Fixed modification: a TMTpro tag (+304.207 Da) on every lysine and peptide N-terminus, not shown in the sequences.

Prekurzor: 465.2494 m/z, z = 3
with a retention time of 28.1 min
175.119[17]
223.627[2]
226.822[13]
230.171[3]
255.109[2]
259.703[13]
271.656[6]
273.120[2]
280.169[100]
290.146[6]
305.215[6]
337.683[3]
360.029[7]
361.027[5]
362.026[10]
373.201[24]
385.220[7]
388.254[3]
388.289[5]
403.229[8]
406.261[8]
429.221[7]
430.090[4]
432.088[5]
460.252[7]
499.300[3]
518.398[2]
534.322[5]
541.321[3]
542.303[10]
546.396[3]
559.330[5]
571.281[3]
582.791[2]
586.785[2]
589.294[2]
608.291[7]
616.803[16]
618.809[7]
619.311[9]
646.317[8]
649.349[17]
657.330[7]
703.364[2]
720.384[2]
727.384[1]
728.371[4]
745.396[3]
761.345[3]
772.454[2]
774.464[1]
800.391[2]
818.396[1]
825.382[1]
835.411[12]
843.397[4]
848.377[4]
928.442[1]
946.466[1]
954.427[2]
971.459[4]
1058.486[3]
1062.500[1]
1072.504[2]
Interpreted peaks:
175.119  y1
290.146  y2
223.627  y3 2+
559.330  y4
280.169  y4 2+
337.683  y5 2+
745.396  y6
373.201  y6 2+
406.261  b1
534.322  b2
649.349  b3
720.384  b4
835.411  b5
273.120  y2-NH3
429.221  y3-NH3
541.321  y4-H2O
542.303  y4-NH3
271.656  y4-NH3 2+
657.330  y5-NH3
727.384  y6-H2O
728.371  y6-NH3
843.397  y7-NH3
971.459  y8-NH3
703.364  b4-NH3
385.220  int. DIR
305.215  tag ion
Top hit: TQDADIRDR
Certainty: 0.99
Elemental formula: C50[13C]7H97N17[15N]2O21
Calculated mass: 1392.7282 Da
Error: -1.3 ppm
Bond coverage: 8 of 8
Taxon: Bdellovibrio bacteriovorus
Peptide ends: one end was not made by the enzyme
Residues the ladder does not order: none

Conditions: For digestion, trypsin was used. The peptides were measured on Orbitrap Fusion Lumos.